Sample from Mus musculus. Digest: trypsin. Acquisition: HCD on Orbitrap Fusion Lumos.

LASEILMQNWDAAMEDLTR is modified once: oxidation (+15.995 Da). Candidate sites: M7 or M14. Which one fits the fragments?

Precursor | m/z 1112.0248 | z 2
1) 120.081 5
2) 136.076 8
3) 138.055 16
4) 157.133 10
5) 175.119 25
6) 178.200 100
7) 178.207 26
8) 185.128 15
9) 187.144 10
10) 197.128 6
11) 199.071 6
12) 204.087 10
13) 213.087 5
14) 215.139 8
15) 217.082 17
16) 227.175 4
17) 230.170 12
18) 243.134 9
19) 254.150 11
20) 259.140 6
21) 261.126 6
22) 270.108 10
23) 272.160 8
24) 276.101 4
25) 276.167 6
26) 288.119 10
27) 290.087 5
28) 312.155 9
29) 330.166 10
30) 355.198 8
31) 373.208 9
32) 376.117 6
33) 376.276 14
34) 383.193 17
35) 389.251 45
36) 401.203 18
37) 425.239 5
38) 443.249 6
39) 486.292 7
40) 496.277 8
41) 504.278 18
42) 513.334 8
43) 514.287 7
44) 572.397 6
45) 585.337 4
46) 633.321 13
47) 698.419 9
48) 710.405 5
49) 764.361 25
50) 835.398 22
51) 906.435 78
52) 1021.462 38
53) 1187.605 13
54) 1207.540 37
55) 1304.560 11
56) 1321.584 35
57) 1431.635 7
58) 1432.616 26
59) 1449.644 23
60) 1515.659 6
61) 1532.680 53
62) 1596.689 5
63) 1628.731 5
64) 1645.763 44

LASEILM[+15.9949]QNWDAAMEDLTR, with M7 as the site. Supporting ion data: y8 at 906.435, y9 at 1021.462 and y10 at 1207.540. Fit: M7, not M14.

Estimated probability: 99%
Fragment assignments:
a2 157.13
y1 175.12
b2 185.13
int. LT-CO 187.14
int. LT-H2O 197.13
int. SE-H2O 199.07
int. LT 215.14
int. SE 217.08
int. IL 227.18
int. EI 243.13
b3-H2O 254.15
y2-NH3 259.14
int. LM[+15.9949] 261.13
int. ASE-H2O 270.11
b3 272.16
int. M[+15.9949]Q 276.10
y2 276.17
int. ASE 288.12
int. SEI-H2O 312.16
int. SEI 330.17
a4 373.21
int. MED 376.12
b4-H2O 383.19
y3 389.25
b4 401.20
int. SEIL 443.25
a5 486.29
b5-H2O 496.28
y4 504.28
b5 514.29
y5 633.32
b7-CH4SO 710.41
y6 764.36
y7 835.40
y8 906.44
y9 1021.46
y10 1207.54
y11-NH3 1304.56
y11 1321.58
y12-H2O 1431.64
y12-NH3 1432.62
y12 1449.64
y13-CH4SO 1532.68
y13 1596.69
y14-CH4SO 1645.76